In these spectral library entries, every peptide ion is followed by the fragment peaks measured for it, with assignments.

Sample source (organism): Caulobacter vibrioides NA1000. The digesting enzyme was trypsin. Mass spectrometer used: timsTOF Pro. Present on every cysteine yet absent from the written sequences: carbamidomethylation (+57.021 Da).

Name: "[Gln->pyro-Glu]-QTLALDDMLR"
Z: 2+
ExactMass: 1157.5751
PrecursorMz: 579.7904
Mz: [270.085, 280.161, 289.203, 299.173, 301.206, 308.158, 308.166, 326.170, 342.801, 369.215, 370.195, 370.213, 380.203, 382.197, 383.827, 397.203, 398.281, 413.234, 415.174, 418.203, 419.241, 420.765, 428.797, 429.184, 430.753, 446.234, 452.767, 456.732, 462.697, 465.286, 469.290, 475.186, 480.686, 497.845, 504.943, 505.744, 527.278, 534.266, 537.263, 537.299, 547.222, 547.285, 554.253, 575.250, 609.263, 618.329, 631.293, 647.375, 649.296, 651.279, 663.257, 728.324, 744.364, 762.380, 763.469, 764.371, 793.364, 815.401, 833.346, 833.416, 834.457, 840.524, 849.431, 937.547]
y: [5, 6, 2, 2, 3, 13, 4, 35, 2, 4, 3, 2, 2, 3, 2, 15, 2, 2, 2, 3, 12, 4, 3, 1, 2, 3, 3, 3, 3, 2, 12, 2, 3, 3, 4, 3, 2, 31, 3, 2, 2, 4, 2, 2, 2, 2, 3, 1, 100, 5, 1, 2, 2, 85, 2, 5, 2, 3, 4, 31, 2, 2, 2, 2]
label: [null, null, null, null, null, "b3-H2O", null, "b3", null, "a4", null, null, null, null, null, "b4", null, null, null, null, "y3", null, null, null, null, null, null, null, null, null, null, "internal-LDDM", null, null, null, null, null, "y4", null, null, null, null, null, null, null, null, null, null, "y5", null, null, null, "y6-H2O", "y6", null, null, null, "y7-H2O", null, "y7", null, null, null, null]
Reliability: 99%

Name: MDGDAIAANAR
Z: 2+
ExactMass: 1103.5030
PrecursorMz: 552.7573
Mz: [217.076, 229.063, 230.115, 246.087, 288.079, 300.155, 301.151, 327.128, 328.113, 341.111, 345.139, 359.118, 359.170, 360.195, 364.177, 394.687, 399.149, 413.244, 416.176, 419.115, 419.230, 420.138, 429.205, 429.727, 431.233, 431.238, 444.211, 445.158, 446.663, 451.222, 454.182, 470.183, 472.201, 487.204, 488.659, 490.155, 495.696, 502.226, 502.273, 509.194, 512.246, 522.273, 530.260, 539.227, 544.234, 547.287, 557.242, 615.354, 645.284, 661.586, 686.387, 686.418, 686.482, 713.803, 722.813, 758.364, 801.418, 850.386, 858.438, 860.450, 861.328, 889.431, 973.467, 984.457]
y: [5, 5, 5, 7, 7, 4, 5, 9, 7, 5, 5, 18, 5, 7, 9, 5, 6, 4, 20, 11, 4, 4, 5, 4, 11, 5, 5, 7, 5, 4, 4, 4, 7, 8, 4, 10, 4, 5, 100, 6, 6, 11, 5, 5, 16, 6, 13, 79, 48, 5, 52, 5, 4, 4, 5, 54, 11, 10, 38, 12, 16, 5, 26, 5]
label: [null, "b2-H2O", null, null, "internal-DGD", "internal-DAI", null, null, null, null, null, "internal-DGDA", null, "y3", null, null, null, null, null, null, null, null, null, "y9^2", null, "y4", null, null, null, null, null, null, null, null, null, "b5", null, null, "y5", null, null, null, null, null, null, null, null, "y6", null, null, "y7", null, null, null, null, null, "y8", null, "y9", null, null, null, "y10", null]
Reliability: 99%